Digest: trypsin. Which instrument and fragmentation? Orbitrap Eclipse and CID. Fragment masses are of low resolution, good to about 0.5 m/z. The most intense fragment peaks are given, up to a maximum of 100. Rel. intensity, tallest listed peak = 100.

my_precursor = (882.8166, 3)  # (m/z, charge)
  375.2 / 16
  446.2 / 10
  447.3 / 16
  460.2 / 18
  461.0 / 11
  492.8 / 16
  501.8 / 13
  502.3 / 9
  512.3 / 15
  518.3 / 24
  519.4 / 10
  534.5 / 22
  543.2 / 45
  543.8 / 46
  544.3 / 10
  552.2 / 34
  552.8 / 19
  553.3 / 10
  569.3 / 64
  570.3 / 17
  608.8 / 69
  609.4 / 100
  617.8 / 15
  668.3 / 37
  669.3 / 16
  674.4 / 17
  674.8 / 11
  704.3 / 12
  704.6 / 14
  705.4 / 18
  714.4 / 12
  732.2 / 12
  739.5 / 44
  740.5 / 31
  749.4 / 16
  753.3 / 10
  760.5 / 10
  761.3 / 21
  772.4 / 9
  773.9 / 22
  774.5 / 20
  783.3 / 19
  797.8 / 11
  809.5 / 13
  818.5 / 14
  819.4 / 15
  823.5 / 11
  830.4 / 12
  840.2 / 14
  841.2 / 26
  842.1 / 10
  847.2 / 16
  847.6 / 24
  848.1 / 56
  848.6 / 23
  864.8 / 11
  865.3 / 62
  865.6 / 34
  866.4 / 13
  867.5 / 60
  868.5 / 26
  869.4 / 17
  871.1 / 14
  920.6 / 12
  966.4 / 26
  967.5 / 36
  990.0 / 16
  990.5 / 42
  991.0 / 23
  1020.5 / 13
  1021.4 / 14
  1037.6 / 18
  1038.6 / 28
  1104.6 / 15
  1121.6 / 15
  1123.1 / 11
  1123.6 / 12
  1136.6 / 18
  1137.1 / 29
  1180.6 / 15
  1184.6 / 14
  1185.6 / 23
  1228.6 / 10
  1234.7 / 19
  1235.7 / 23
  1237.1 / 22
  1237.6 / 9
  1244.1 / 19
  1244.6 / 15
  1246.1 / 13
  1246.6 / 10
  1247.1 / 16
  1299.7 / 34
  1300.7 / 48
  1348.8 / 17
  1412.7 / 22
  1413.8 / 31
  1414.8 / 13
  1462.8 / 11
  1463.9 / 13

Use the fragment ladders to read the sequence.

The precursor appears at m/z 882.8166 with charge 3+; its neutral mass is 2645.428 Da.

y series, read from the C-terminus, beginning at water plus a proton (19.018):
y 375.2: +356.2 = an unassigned stretch
y 512.3: +137.1 = H
y 569.3: +57.0 = G
y 668.3: +99.0 = V
y 739.5: +71.2 = A
y 867.5: +128.0 = Q
y 966.4: +98.9 = V
y 1037.6: +71.2 = A
y 1184.6: +147.0 = F
y 1299.7: +115.1 = D
y 1412.7: +113.0 = L/I
From the last y ion to the intact peptide (MH+): 1233.7 = an unassigned stretch

The b-ion series, read from the N-terminus, with a start of 1.007 (one proton):
b2 447.3: +446.3 = maybe A + A, after taking off the terminal +304.21
b3 518.3: +71.0 = A
b4 704.3: +186.0 = W
b5 761.3: +57.0 = G
b6 818.5: +57.2 = G
b8 1020.5: +202.0 = possibly A + M, or D + S, or T + T
b9 1121.6: +101.1 = T
b10 1234.7: +113.1 = L/I
b12 1462.8: +228.1 = possibly D + L/I, or E + V, or M + P, or N + N

Sequence with mass gaps: [gap 446.3]AWGG[gap 202.0]TLLDFAVQAVGH[gap 356.2]. Any L could be I.

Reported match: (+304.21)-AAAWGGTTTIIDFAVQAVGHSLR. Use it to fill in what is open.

(+304.21)-AA accounts for the 446.3 gap (calc. 446.281).
TT accounts for the 202.0 gap (calc. 202.095).
SLR accounts for the 356.2 gap (calc. 356.217).
The peptide's calculated mass is 2645.425 Da.

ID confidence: firm
Assignments:
569.3  y5
867.5  y8
543.2  y15+++
739.5  y7
990.5  b17++
668.3  y6
1299.7  y12
841.2  b14++
966.4  y9
868.5  y8 isotope
518.3  b3
1412.7  y13
761.3  b5
1234.7  b10
1136.6  b20++ or y22++
1037.6  y10
570.3  y5 isotope
674.4  b11++
447.3  b2
375.2  y3
669.3  y6 isotope
1121.6  b9
512.3  y4
1184.6  y11
818.5  b6
1020.5  b8
1463.9  b12 isotope
704.3  b4
732.2  b12++
1462.8  b12
519.4  b3 isotope